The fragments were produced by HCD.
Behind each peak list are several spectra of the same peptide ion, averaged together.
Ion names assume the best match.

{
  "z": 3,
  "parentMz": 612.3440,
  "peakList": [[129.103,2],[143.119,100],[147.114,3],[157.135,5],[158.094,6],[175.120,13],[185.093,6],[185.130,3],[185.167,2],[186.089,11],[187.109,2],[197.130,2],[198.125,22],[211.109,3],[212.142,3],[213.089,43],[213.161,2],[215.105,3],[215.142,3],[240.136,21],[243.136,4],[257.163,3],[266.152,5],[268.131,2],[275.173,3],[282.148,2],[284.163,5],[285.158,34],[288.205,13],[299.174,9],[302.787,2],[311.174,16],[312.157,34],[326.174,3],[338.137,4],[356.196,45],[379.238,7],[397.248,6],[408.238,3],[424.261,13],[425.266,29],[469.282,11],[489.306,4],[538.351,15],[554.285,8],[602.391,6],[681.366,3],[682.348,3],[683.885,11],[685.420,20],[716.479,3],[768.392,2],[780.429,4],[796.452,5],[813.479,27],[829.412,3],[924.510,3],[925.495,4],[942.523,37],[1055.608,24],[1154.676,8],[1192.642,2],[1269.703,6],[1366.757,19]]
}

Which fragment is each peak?
m/z 175.120: y1 +R
m/z 288.205: y2 +L
m/z 425.266: y3 +H
m/z 538.351: y4 +I
m/z 685.420: y5 +F
m/z 813.479: y6 +Q
m/z 942.523: y7 +E
m/z 1055.608: y8 +L
m/z 1154.676: y9 +V
m/z 1269.703: y10 +D
m/z 1366.757: y11 +P
m/z 683.885: y11^2+
m/z 285.158: b2 +[+57.0215]-LN
m/z 356.196: b3 +A
m/z 469.282: b4 +L
m/z 681.366: b6 +PD
m/z 780.429: b7 +V
m/z 158.094: y1-17
m/z 408.238: y3-17
m/z 796.452: y6-17
m/z 924.510: y7-18
m/z 925.495: y7-17
m/z 268.131: b2-17
m/z 143.119: a1
m/z 257.163: a2
m/z 157.135: AL-28 internal
m/z 185.093: PD-28 internal
m/z 185.130: AL internal
m/z 185.167: VL-28 internal
m/z 186.089: NA internal
m/z 187.109: DV-28 internal
m/z 213.089: PD internal
m/z 213.161: VL internal
m/z 215.105: DV internal
m/z 215.142: LE-28 internal
m/z 243.136: LE internal
m/z 299.174: NAL internal
m/z 312.157: PDV internal
m/z 326.174: LPD internal
m/z 554.285: PDVLE internal
m/z 682.348: PDVLEQ internal

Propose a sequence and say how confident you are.
* [+57.0215]-LNALPDVLEQFIHLR (confident, 99%)